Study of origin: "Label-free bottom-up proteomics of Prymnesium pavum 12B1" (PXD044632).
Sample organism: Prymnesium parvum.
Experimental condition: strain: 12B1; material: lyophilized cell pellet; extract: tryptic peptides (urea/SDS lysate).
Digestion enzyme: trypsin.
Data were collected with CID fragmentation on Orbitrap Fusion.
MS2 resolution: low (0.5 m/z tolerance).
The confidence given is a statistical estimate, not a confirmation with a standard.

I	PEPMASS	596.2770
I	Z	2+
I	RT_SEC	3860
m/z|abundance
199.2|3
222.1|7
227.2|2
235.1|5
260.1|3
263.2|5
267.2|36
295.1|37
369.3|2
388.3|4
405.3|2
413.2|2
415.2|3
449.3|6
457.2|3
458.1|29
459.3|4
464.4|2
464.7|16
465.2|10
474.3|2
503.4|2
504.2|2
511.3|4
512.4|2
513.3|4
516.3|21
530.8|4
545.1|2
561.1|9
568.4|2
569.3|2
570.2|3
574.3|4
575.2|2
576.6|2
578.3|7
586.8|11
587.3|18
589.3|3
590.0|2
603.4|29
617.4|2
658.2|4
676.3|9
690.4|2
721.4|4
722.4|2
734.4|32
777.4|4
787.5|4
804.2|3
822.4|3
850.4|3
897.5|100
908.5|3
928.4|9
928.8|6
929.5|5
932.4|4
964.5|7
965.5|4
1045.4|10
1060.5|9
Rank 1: MYYMSGAQIK 0.99
Modifications: none; Calculated mass: 1190.5464 Da; Error: -5.8 ppm; Backbone bonds with an ion: 9 of 9; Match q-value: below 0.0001; Protein: Pyruvate dehydrogenase E1 component subunit beta (AB1Y20_019886, A0AB34JWF9); Protein positions: 126-135; Protein's organism: Prymnesium parvum; Observed mass: 1190.539 Da; Order not fixed by the main ion series: none
What each peak is:
260.1,y2
267.2,a2
295.1,b2
388.3,y3
449.3,y8^2
458.1,b3
459.3,y4
516.3,y5
530.8,y9^2
561.1,a4
587.3,prec-H2O^2
589.3,b4
603.4,y6
658.2,b5-H2O
676.3,b5
734.4,y7
804.2,b7
897.5,y8
932.4,b8
1045.4,b9
1060.5,y9